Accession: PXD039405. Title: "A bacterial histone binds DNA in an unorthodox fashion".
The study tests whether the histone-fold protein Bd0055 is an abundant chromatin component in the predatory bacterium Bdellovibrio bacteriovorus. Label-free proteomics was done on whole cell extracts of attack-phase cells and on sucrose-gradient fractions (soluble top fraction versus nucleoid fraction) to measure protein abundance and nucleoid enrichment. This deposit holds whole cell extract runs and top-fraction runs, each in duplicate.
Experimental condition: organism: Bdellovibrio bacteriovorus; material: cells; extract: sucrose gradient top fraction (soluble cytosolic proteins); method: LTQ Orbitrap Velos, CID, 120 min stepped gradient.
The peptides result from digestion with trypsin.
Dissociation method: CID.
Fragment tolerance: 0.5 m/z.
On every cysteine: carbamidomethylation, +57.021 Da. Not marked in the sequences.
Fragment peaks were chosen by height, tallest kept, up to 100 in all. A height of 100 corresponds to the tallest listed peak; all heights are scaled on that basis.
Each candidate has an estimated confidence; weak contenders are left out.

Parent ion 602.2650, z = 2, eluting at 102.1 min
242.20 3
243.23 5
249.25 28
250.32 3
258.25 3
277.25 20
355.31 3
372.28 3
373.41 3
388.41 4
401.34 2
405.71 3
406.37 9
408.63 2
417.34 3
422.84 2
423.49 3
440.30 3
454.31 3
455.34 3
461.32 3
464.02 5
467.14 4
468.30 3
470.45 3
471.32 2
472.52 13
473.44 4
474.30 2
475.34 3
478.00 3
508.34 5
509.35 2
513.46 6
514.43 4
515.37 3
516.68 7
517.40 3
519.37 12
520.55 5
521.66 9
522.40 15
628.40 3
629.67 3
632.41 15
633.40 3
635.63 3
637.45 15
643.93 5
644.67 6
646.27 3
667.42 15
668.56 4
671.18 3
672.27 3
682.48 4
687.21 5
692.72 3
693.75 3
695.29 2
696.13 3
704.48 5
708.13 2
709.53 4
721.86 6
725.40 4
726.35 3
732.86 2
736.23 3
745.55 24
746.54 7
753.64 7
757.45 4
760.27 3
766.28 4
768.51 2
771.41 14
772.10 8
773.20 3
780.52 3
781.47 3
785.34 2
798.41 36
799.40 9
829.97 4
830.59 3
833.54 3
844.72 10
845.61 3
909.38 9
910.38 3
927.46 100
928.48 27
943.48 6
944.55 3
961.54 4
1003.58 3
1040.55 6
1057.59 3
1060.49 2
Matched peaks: y5+ at 667.42 | y6+ at 798.41 | y7+ at 927.46 | y8+ at 1040.55 | b2+ at 277.25 | b3+ at 406.37 | b7+ at 928.48 | b8+ at 1057.59 | y2-H2O+ at 258.25 | y7-H2O+ at 909.38 | b4-H2O+ at 519.37 | a2+ at 249.25 | b4-H2O+ iso1 at 520.55 | y5+ iso1 at 668.56 | y6+ iso1 at 799.40
First choice: YLEMEDFEK (99%)
Modifications: none
Chemical formula: C54H78N10O19S
Precursor error: -0.9 ppm
Explained intensity: 43%
Bonds covered: 6 of 8
Protein: ATP-dependent zinc metalloprotease FtsH 1 (ftsH1, Q6MLS7)
Neutral mass: 1202.515 Da
Stretches of unproven order: E5-F7